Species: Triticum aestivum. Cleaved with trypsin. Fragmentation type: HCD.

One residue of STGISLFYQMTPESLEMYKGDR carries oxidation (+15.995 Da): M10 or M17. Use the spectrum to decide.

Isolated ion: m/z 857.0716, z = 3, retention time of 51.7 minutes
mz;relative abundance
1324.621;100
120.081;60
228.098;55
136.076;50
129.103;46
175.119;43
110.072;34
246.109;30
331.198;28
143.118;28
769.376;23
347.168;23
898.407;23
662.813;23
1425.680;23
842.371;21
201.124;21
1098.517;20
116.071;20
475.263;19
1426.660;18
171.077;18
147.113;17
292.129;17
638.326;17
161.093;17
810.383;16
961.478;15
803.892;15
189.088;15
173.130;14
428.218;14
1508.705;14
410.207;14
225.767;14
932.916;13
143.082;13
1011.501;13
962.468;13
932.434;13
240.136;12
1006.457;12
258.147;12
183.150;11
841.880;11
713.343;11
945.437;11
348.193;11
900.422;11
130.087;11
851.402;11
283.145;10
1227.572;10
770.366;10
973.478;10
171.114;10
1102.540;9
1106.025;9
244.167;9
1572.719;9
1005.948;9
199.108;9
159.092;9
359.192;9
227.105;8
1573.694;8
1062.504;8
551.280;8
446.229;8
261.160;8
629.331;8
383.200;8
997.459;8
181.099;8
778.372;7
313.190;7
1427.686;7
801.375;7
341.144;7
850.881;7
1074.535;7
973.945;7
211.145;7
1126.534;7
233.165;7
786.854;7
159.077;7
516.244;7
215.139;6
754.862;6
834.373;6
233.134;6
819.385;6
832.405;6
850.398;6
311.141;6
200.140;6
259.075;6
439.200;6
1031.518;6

The peptide is STGISLFYQM[+15.9949]TPESLEMYKGDR; the site is M10. Fits M10, not M17: y6 at 769.376, y7 at 898.407 and y11 at 1324.621.

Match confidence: very strong, 99%
Ions assigned: 175.119 is y1; 347.168 is y3; 475.263 is y4; 638.326 is y5; 769.376 is y6; 898.407 is y7; 1011.501 is y8; 1098.517 is y9; 1227.572 is y10; 1324.621 is y11; 662.813 is y11++; 1425.680 is y12; 713.343 is y12++; 1572.719 is y13; 786.854 is y13++; 850.881 is y14++; 932.434 is y15++; 1005.948 is y16++; 1062.504 is y17++; 1106.025 is y18++; 189.088 is b2; 246.109 is b3; 359.192 is b4; 446.229 is b5; 1508.705 is y13-CH4SO; 754.862 is y13-CH4SO++; 841.880 is y14-H2O++; 842.371 is y14-NH3++; 900.422 is y15-CH4SO++; 171.077 is b2-H2O; 228.098 is b3-H2O; 428.218 is b5-H2O; 1126.534 is b10-H2O; 161.093 is a2; 331.198 is a4; 851.402 is precursor-NH3+++; 143.118 is int(GI-CO); 159.077 is int(TG); 171.114 is int(GI); 173.130 is int(IS-CO); 181.099 is int(TP-H2O); 199.108 is int(TP); 201.124 is int(IS); 227.105 is int(PE); 233.165 is int(LF-CO); 240.136 is int(GIS-H2O); 258.147 is int(GIS); 261.160 is int(LF); 283.145 is int(FY-CO); 292.129 is int(YQ); 311.141 is int(FY); 348.193 is int(SLF); 439.200 is int(FYQ); 120.081 is F immonium; 136.076 is Y immonium; 1006.457 is y16++ M+1